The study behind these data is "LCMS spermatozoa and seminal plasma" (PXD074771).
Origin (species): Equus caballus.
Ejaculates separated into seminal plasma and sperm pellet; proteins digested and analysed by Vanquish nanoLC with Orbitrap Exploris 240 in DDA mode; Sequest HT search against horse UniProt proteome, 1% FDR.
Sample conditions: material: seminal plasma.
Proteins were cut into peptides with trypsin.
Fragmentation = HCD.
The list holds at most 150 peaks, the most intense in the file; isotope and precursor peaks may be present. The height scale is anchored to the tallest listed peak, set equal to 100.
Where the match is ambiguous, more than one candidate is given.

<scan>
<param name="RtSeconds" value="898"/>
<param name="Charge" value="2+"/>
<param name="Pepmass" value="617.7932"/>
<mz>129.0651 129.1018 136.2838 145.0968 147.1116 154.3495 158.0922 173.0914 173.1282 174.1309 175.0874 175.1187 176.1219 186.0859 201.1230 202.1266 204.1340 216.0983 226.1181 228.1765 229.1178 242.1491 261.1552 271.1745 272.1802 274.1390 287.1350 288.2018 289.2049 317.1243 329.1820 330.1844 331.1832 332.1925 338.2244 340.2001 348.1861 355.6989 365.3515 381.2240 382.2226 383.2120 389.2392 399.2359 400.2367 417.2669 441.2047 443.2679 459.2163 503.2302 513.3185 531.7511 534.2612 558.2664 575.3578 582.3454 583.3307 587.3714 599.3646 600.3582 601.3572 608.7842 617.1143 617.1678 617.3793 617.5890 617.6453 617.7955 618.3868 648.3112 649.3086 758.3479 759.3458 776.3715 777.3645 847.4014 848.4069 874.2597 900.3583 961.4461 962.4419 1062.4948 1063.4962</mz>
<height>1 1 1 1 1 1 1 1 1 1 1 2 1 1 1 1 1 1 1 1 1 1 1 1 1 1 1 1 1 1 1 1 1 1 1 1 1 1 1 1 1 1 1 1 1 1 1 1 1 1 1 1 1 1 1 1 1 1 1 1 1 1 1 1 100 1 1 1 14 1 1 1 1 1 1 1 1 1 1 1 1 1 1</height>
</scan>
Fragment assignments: 147.11: y1 +K, 261.16: y2 +N, 332.19: y3 +A, 534.26: y4 +W[+15.9949], 648.31: y5 +N, 776.37: y6 +Q, 847.40: y7 +A, 961.45: y8 +N, 1062.49: y9 +T, 531.75: y9²⁺, 173.09: b2 +TA, 274.14: b3 +T, 459.22: b5 +NA, 129.10: y1-H2O, 759.35: y6-NH3, 558.27: y10-H2O²⁺, 441.20: b5-H2O, 145.10: a2, 608.78: prec-H2O²⁺, 617.80: prec²⁺, 287.14: int. ATN, 649.31: y5+i, 848.41: y7+i, 962.44: y8+i, 1063.50: y9+i
Best candidate: TATNAQNW[+15.9949]ANK, 75%